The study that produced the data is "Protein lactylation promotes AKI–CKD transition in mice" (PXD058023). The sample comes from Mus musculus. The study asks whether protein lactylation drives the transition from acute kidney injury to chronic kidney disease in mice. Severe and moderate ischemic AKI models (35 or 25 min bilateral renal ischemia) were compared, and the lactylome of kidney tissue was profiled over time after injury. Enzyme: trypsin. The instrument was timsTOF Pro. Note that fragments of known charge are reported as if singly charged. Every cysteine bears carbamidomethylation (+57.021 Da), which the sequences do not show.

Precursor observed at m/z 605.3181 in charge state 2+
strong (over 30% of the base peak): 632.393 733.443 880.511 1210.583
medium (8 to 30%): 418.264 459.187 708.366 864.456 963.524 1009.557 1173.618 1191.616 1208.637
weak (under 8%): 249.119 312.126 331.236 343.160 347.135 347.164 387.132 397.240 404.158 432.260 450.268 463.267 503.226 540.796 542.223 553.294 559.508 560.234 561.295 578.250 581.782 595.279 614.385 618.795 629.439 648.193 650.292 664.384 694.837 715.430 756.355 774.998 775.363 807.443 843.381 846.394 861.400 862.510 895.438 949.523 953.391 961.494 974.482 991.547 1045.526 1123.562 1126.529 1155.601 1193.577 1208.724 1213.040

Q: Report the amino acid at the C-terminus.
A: It is lysine (K).

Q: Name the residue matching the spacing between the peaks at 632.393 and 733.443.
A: A gap of 101.050 fits threonine (T), residue mass 101.048.

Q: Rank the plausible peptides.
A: EAEFTK[hydroxyisobutyryl]SIAK, probability 0.90

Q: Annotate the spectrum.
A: [(880.511, "y7"), (733.443, "y6"), (632.393, "y5"), (1009.557, "y8"), (418.264, "y4"), (459.187, "b4-18"), (560.234, "b5-18"), (614.385, "y5-18"), (775.363, "b6-17"), (578.250, "b5"), (331.236, "y3"), (715.430, "y6-18"), (991.547, "y8-18"), (861.400, "b7-18"), (540.796, "y9(2+)"), (862.510, "y7-18"), (1045.526, "b9-18"), (974.482, "b8-18")]

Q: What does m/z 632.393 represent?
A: m/z 632.393: y5, the last 5 residues (KSIAK), charge 1+.

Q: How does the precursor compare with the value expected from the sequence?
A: Taking 605.3217 as the calculated m/z, the error equals -6.0 ppm.